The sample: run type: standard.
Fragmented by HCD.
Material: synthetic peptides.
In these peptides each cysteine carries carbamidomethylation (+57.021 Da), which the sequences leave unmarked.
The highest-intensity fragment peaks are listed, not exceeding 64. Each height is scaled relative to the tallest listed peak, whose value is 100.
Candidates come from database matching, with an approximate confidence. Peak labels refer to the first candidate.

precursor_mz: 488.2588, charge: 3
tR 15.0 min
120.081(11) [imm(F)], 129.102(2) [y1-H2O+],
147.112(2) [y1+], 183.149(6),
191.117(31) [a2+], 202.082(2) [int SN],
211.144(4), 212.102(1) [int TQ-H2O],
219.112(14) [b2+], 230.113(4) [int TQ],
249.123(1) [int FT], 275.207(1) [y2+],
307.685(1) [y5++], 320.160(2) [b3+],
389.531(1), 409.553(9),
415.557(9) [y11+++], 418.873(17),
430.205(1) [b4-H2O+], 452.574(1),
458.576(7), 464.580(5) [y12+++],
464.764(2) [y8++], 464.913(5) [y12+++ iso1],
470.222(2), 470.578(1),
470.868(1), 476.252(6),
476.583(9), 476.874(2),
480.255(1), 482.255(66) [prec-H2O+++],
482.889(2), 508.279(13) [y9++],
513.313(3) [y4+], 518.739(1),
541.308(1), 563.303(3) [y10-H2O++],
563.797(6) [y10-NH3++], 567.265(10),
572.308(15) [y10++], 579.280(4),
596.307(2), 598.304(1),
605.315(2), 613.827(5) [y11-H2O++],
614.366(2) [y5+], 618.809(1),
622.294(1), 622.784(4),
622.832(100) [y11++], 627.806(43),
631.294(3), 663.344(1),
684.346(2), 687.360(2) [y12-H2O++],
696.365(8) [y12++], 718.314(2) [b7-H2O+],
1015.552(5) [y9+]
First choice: AFTQSSNLTTHKK, very high, 99%
Calculated monoisotopic mass: 1461.7576 Da
Bonds covered: 9 of 12